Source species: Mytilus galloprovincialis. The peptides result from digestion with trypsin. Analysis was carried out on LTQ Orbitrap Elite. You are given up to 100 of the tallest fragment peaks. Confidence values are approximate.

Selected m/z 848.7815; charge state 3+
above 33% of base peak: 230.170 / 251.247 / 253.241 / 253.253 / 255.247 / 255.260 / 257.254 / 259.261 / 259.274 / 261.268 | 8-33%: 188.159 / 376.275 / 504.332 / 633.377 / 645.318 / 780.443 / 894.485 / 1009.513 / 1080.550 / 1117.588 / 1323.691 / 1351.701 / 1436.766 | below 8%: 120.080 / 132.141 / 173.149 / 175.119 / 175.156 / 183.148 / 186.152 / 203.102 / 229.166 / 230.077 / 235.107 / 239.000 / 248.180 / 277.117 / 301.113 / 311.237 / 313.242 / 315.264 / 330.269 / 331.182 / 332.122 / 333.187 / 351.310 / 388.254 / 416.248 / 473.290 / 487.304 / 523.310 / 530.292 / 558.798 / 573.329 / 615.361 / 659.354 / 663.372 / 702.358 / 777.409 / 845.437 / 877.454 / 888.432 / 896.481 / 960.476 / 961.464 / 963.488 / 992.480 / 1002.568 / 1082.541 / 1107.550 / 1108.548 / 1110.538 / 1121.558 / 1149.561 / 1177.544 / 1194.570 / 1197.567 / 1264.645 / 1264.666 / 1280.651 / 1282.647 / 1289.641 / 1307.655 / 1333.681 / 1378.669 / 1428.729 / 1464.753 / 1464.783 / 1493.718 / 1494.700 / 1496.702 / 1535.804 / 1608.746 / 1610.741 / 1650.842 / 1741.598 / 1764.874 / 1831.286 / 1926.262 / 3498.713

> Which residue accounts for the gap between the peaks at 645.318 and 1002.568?
The spacing of 357.250 matches lysine (K) with a TMT 6/10/11-plex tag, whose residue mass is 357.258.

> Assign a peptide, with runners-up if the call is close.
#1 (+229.16)-WNDK(+229.16)DFSIAN(+0.98)NFEQK(+229.16): almost certain

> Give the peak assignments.
120.08 (immonium F) | 230.17 (whole tag) | 376.28 (y1) | 388.25 (a1) | 416.25 (b1) | 487.30 (y2-NH3) | 504.33 (y2) | 530.29 (b2) | 615.36 (y3-H2O) | 633.38 (y3) | 645.32 (b3) | 780.44 (y4) | 877.45 (y5-NH3) | 894.49 (y5) | 992.48 (y6-NH3) | 1002.57 (b4) | 1009.51 (y6) | 1080.55 (y7) | 1264.67 (b6) | 1280.65 (y9) | 1333.68 (b7-H2O) | 1351.70 (b7) | 1464.78 (b8) | 1650.84 (b10) | 1764.87 (b11)